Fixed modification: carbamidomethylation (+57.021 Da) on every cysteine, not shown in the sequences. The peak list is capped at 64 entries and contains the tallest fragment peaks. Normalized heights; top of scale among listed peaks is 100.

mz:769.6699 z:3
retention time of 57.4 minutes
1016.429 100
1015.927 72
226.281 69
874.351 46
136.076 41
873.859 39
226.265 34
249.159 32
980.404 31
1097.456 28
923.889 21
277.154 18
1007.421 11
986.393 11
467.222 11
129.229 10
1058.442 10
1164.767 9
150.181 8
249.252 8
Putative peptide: IYANVCNEREPEYSDYER (fairly confident, 90%)
Formula: C98H143N27O36S | Calculated mass: 2305.9910 Da | Error: -1.3 ppm | Backbone bonds with an ion: 6 of 17 | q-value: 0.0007 | Organism: Chlamydomonas reinhardtii | Observed mass: 2305.988 Da
Annotated peaks: 136.076 imm. Y; 249.159 a2; 277.154 b2; 467.222 y3; 873.859 y13²⁺; 980.404 y15²⁺; 1007.421 y16-NH3²⁺; 1015.927 y16²⁺; 1016.429 y16²⁺ 13C; 1058.442 y8; 1097.456 y17²⁺

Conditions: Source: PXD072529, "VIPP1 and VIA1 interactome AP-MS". Species listed for the study: Synechocystis sp. PCC 6803 and Chlamydomonas reinhardtii. Recorded for this sample: extract: co-immunoprecipitation eluate, in-gel trypsin digest. Proteolytic enzyme: trypsin. The fragmentation method was HCD.